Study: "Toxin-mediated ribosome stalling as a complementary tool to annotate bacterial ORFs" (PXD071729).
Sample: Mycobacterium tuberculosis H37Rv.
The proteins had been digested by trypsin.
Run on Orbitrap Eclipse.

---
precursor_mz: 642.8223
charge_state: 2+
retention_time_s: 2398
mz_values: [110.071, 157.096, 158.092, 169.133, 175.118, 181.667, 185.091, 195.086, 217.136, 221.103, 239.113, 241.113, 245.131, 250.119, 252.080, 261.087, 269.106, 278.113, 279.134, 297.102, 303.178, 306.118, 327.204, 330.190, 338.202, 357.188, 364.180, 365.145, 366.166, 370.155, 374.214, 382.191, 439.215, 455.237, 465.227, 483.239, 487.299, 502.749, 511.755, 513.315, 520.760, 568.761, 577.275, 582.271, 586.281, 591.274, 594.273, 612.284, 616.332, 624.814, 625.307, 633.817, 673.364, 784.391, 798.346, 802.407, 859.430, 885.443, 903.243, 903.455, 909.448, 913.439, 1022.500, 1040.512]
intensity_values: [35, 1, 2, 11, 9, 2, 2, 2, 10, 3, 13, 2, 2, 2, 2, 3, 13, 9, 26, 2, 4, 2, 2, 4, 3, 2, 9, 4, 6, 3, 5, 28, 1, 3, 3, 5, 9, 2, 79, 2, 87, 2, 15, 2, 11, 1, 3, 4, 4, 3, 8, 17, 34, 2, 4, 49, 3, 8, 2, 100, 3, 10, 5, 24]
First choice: LMHTEGEIAGAR
Confidence: secure, 99%
PTMs: none | Formula: C53H89N17O18S | Monoisotopic mass: 1283.6292 Da | Error: +0.6 ppm | Matched intensity: 82% | From protein: Putative L-lactate dehydrogenase (lldD, P9WND5) | Location: 114-125 | Species: Mycobacterium tuberculosis | Measured neutral mass: 1283.630 Da | Residues whose order the peaks leave open: G6-E7, G10-A11
Peak assignments: 903.455 is y(9), 520.760 is y(10)^2+, 511.755 is y(10)-H2O^2+, 802.407 is y(8), 110.071 is imm(H), 673.364 is y(7), 382.191 is b(3), 1040.512 is y(10), 633.817 is prec-H2O^2+, 577.275 is y(11)-H2O^2+, 269.106 is internal MH, 239.113 is internal HT, 586.281 is y(11)^2+, 217.136 is a(2), 487.299 is y(5), 364.180 is b(3)-H2O, 175.118 is y(1), 885.443 is y(9)-H2O, 374.214 is y(4), 483.239 is b(4), 1022.500 is y(10)-H2O, 303.178 is y(3), 612.284 is b(5), 798.346 is b(7), 594.273 is b(5)-H2O, 221.103 is internal HT-H2O, 465.227 is b(4)-H2O, 370.155 is internal MHT, 357.188 is y(4)-NH3, 241.113 is internal MH-CO, 784.391 is y(8)-H2O, 245.131 is b(2), 158.092 is y(1)-NH3